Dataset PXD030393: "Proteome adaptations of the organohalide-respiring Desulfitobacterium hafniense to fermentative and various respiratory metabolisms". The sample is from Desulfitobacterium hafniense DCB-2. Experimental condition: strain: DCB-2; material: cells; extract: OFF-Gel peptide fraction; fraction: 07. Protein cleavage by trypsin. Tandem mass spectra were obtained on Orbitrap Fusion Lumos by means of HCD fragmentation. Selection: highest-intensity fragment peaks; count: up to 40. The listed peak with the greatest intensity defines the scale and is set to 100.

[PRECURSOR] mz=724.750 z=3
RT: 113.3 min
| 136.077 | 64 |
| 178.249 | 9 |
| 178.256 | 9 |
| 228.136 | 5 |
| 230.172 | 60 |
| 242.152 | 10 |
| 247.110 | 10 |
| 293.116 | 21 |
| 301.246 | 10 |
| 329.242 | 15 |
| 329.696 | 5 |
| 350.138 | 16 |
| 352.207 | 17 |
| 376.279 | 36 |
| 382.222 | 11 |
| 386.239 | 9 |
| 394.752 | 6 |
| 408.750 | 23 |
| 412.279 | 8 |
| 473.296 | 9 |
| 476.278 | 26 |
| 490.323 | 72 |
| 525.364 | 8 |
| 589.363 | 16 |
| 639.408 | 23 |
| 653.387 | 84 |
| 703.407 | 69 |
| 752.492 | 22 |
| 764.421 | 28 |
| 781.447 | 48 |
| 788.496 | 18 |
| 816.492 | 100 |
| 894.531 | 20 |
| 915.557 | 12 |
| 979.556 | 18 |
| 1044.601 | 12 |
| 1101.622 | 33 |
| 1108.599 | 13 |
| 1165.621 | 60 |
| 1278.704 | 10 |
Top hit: [TMT6plex]-VM[Oxidation]INIYEGLLQYNK[TMT6plex] - 99%
Chemical formula: C94[13C]8H164N20[15N]2O27S
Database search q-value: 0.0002
Protein match: 4-phytase (Dhaf_0453, B8G1Z7)
Residues the ladder does not order: none
Matched peaks: 136.077 [imm(Y)] | 228.136 [internal IN] | 230.172 [cleaved tag] | 242.152 [internal LQ] | 293.116 [internal YE] | 301.246 [a1] | 329.242 [b1] | 350.138 [internal YEG] | 376.279 [y1] | 412.279 [b2-CH4SO] | 473.296 [y2-NH3] | 476.278 [b2] | 490.323 [y2] | 525.364 [b3-CH4SO] | 589.363 [b3] | 639.408 [b4-CH4SO] | 653.387 [y3] | 703.407 [b4] | 752.492 [b5-CH4SO] | 764.421 [y4-NH3] | 781.447 [y4] | 788.496 [a5] | 816.492 [b5] | 894.531 [y5] | 915.557 [b6-CH4SO] | 979.556 [b6] | 1044.601 [b7-CH4SO] | 1101.622 [b8-CH4SO] | 1108.599 [b7] | 1165.621 [b8] | 1278.704 [b9]